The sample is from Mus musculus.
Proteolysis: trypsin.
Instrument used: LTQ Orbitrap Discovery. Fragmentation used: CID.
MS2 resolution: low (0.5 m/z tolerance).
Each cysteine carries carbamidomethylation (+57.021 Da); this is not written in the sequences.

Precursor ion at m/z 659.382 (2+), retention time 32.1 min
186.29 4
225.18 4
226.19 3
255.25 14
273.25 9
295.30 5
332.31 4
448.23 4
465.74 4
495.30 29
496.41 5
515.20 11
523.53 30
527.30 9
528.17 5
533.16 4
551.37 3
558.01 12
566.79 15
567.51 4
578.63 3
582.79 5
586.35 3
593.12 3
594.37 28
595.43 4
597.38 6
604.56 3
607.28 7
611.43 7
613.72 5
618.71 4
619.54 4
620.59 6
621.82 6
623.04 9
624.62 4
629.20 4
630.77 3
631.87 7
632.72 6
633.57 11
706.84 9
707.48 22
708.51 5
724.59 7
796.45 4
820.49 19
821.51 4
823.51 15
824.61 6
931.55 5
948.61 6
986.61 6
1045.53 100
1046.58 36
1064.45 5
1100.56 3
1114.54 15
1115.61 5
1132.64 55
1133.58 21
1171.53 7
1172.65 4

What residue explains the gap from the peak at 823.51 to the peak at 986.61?
Subtraction gives 163.10, which matches the residue mass of tyrosine (Y) (163.06).

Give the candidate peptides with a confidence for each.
{"GKSPQLLVYNAK": 0.99}

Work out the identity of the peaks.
[(1045.53, "y9"), (1132.64, "y10"), (1046.58, "y9 M+1"), (523.53, "y9++"), (495.30, "y4"), (594.37, "y5"), (707.48, "y6"), (1133.58, "y10 M+1"), (820.49, "y7"), (823.51, "b8"), (566.79, "y10++"), (255.25, "b3-H2O"), (558.01, "y10-H2O++"), (273.25, "b3"), (724.59, "b7"), (611.43, "b6"), (824.61, "b8 M+1"), (948.61, "y8"), (986.61, "b9"), (931.55, "y8-NH3"), (708.51, "y6 M+1"), (496.41, "y4 M+1"), (595.43, "y5 M+1"), (821.51, "y7 M+1"), (186.29, "b2"), (332.31, "y3"), (1100.56, "b10")]

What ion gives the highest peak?
The peak at m/z 1045.53 belongs to y9, i.e. the last 9 residues (PQLLVYNAK), charge 1+.